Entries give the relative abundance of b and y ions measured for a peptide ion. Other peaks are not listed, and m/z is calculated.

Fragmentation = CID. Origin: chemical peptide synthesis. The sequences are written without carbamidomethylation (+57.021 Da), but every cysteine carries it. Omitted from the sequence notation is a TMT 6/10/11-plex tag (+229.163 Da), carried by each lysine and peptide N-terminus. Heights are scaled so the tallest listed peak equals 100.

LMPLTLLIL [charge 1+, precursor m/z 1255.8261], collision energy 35
474.295 13 b2
571.348 1 b3
684.432 8 b4
782.539 5 y7
785.479 20 b5
898.563 42 b6
913.579 3 y8
1011.647 97 b7
1124.731 100 b8

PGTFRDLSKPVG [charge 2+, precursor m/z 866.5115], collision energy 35
272.160 2 y3
384.244 2 b2
415.271 2 y6^2+
452.248 2 b6^2+
485.292 7 b3
550.835 1 y8^2+
552.306 2 b8^2+
624.369 3 y9^2+
629.418 13 y4
632.361 4 b4
674.893 4 y10^2+
703.404 2 y11^2+
716.450 57 y5
730.935 86 b9^2+
779.461 48 b10^2+
788.462 37 b5
828.995 52 b11^2+
829.534 100 y6
903.489 64 b6
944.561 14 y7
1016.573 6 b7
1100.662 3 y8
1103.605 13 b8
1247.731 4 y9
1348.779 2 y10
1405.800 3 y11
1460.863 7 b9
1557.915 13 b10

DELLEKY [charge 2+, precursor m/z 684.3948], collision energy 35
345.197 47 b1
391.237 3 y4^2+
447.779 3 y5^2+
474.240 69 b2
512.300 3 y6^2+
539.339 84 y2
587.324 59 b3
593.858 100 b6^2+
668.382 61 y3
700.408 39 b4
781.466 51 y4
829.450 65 b5
894.550 54 y5
1023.592 38 y6

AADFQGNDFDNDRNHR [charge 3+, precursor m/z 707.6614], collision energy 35
291.665 31 y4^2+
301.207 5 b1
312.178 5 y2
349.178 2 y5^2+
372.244 5 b2
406.200 61 y6^2+
426.221 7 y3
463.713 2 y7^2+
487.271 57 b3
537.247 100 y8^2+
582.322 4 y4
594.761 4 y9^2+
634.340 10 b4
651.782 4 y10^2+
680.293 22 y11^2+
697.349 1 y5
744.322 3 y12^2+
762.398 10 b5
811.392 3 y6
817.856 47 y13^2+
819.420 5 b6
848.382 6 b13^2+
875.370 5 y14^2+
905.403 8 b14^2+
910.888 7 y15^2+
926.419 1 y7
933.463 4 b7
973.933 40 b15^2+
1048.490 46 b8
1073.487 2 y8
1195.558 2 b9
1310.585 23 b10
1424.628 1 b11
1539.655 14 b12

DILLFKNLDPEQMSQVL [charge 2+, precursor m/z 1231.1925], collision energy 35
345.197 2 b1
458.281 5 b2
571.365 6 b3
684.449 10 b4
705.360 1 y6
708.455 3 b8^2+
765.968 71 b9^2+
815.937 2 y12^2+
831.518 5 b5
879.016 8 b11^2+
931.455 19 y8
943.045 21 b12^2+
1002.555 6 y15^2+
1008.566 12 b13^2+
1052.082 10 b14^2+
1116.111 59 b15^2+
1159.566 1 y10
1165.645 29 b16^2+
1188.776 12 b6
1302.819 8 b7
1415.903 14 b8
1530.930 100 b9
1630.867 4 y12
1757.025 4 b11
1777.936 3 y13
1885.083 2 b12
1891.020 2 y14